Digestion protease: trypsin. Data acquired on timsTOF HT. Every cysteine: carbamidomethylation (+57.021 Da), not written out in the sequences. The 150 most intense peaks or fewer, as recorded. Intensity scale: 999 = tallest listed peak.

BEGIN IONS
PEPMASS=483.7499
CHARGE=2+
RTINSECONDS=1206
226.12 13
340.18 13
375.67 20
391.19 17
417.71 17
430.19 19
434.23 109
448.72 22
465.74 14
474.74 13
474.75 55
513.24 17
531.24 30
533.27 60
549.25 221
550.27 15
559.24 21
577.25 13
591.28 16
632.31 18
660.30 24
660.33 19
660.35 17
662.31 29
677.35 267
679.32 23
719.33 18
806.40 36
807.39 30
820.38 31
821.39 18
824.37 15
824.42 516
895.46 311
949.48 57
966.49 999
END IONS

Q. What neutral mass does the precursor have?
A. 965.485 Da, the result of (m/z minus 1.00728) times 2.

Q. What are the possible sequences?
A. AAFKDEGTK
Est. probability: 99%

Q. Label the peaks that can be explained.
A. y4 (434.23) | y5 (549.25) | y6 (677.35) | y7 (824.42) | y8 (895.46) | b5 (533.27) | b6 (662.31) | b7 (719.33) | b8 (820.38) | y5-H2O (531.24) | y6-NH3 (660.33) | y7-H2O (806.40) | y7-NH3 (807.39) | p-H2O++ (474.75) | p (966.49) | b8 isotope (821.39)

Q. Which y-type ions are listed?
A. y4, y5, y6, y7 and y8.

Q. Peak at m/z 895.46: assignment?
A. m/z: 895.46 | Ion: y8 | Description: the last 8 residues (AFKDEGTK), charge 1+

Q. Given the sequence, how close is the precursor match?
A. Using the theoretical m/z of 483.7482, one obtains an error of +3.6 ppm.